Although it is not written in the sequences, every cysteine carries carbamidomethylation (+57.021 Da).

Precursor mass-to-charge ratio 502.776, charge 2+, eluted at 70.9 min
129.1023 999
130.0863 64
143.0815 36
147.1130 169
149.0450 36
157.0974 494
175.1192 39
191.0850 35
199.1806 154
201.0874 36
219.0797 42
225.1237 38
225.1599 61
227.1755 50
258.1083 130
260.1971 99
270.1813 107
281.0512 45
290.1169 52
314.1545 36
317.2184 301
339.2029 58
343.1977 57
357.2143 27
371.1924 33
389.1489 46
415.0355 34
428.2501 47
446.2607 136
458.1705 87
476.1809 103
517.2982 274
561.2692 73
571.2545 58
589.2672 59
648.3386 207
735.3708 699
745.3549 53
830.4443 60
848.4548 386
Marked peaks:
129.1023 a1
130.0863 y1-17
147.1130 y1
157.0974 b1
191.0850 int. SM-28
201.0874 int. AE
219.0797 int. SM
258.1083 int. AEG
260.1971 y2
270.1813 b2
290.1169 int. SMA
317.2184 y3
339.2029 b3-18
357.2143 b3
371.1924 int. AEGI
389.1489 int. MAEG
428.2501 y4-18
446.2607 y4
517.2982 y5
648.3386 y6
735.3708 y7
745.3549 b7
830.4443 y8-18
848.4548 y8
Rank 1: (carb)-ILSMAEGIK, 99%
Modifications: carbamylation on the N-terminus
Intensity explained: 82%
Source protein: CDKN2A-interacting protein (CDKN2AIP, Q9NXV6)
Residues: 100-108
Organism: Homo sapiens
Observed mass: 1003.537 Da
Residues the ladder does not order: none

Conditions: The sample is from Homo sapiens. The sample: clinical group: histologically normal; time: adult; material: CD4+ T cells; extract: basic reversed-phase peptide fractionation; method: basic reversed-phase fractionation, LTQ Orbitrap Elite; fraction: 17. Proteins were digested with trypsin. Fragmentation used: HCD.